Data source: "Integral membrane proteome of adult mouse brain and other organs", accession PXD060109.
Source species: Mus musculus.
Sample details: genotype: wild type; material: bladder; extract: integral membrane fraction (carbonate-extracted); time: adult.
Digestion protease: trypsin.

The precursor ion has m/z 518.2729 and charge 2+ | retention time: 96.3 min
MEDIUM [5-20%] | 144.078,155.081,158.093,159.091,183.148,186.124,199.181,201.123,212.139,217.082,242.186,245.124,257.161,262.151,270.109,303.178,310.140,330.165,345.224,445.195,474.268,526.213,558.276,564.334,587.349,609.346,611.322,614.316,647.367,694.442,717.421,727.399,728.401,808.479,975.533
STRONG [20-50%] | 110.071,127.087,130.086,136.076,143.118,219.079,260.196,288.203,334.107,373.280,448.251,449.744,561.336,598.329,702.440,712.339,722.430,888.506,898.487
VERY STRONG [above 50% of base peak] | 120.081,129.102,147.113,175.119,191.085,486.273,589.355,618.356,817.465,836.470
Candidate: M[+15.9949]ADLSELLK
How sure: 99%
Chemical formula: C44H78N10O16S
Calculated monoisotopic mass: 1034.5318 Da
Precursor error: -0.5 ppm
Share of listed intensity explained: 41%
Source protein: Heme oxygenase 2 (Hmox2, O70252)
Organism: Mus musculus
Observed mass: 1034.531 Da
Order not fixed by the main ion series: S5-E6
Peaks accounted for: 129.102: y1-H2O, 130.086: y1-NH3, 147.113: y1, 155.081: b2-CH4SO, 191.085: a2, 219.079: b2, 242.186: y2-H2O, 260.196: y2, 270.109: b3-CH4SO, 330.165: internal-LSE, 334.107: b3, 373.280: y3, 445.195: internal-DLSE, 486.273: precursor-CH4SO²⁺, 589.355: y5, 702.440: y6, 817.465: y7, 888.506: y8